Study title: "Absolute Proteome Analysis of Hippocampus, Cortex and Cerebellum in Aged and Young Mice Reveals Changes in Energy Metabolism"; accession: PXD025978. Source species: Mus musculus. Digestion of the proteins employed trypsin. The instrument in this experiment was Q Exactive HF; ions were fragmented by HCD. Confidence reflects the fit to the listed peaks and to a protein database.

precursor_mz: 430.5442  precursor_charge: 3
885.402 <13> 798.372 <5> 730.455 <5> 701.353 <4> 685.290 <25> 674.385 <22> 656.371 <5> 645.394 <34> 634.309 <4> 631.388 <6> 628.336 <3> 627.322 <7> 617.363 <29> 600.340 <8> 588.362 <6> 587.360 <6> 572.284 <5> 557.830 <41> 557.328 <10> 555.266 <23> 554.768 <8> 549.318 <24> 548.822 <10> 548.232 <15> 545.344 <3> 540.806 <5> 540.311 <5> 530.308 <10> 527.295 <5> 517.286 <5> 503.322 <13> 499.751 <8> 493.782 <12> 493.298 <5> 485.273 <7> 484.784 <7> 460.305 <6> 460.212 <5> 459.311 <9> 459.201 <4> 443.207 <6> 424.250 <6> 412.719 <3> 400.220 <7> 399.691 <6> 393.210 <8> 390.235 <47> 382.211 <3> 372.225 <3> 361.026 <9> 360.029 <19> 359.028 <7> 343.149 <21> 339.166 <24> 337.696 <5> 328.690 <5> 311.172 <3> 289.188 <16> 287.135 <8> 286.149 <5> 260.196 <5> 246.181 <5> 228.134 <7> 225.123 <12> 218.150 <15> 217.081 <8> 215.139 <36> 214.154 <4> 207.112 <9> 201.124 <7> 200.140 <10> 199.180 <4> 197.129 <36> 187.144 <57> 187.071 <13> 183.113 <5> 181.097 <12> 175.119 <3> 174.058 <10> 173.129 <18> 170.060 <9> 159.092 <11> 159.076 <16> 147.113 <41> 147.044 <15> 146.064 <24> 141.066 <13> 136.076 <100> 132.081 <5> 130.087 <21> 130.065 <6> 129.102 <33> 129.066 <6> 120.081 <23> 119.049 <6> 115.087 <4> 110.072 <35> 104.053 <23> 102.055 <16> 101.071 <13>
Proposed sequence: YQLSIHERED
Certainty: 65%
Could also be: none of these - 35%
Observed mass: 1288.611 Da
Annotated peaks: 548.23 y4; 685.29 y5 +H; 343.15 y5²⁺; 798.37 y6 +I; 399.69 y6²⁺; 885.40 y7 +S; 443.21 y7²⁺; 499.75 y8²⁺ +L; 554.77 y9-H2O²⁺; 555.27 y9-NH3²⁺; 101.07 imm. Q; 102.06 imm. E; 110.07 imm. H; 136.08 imm. Y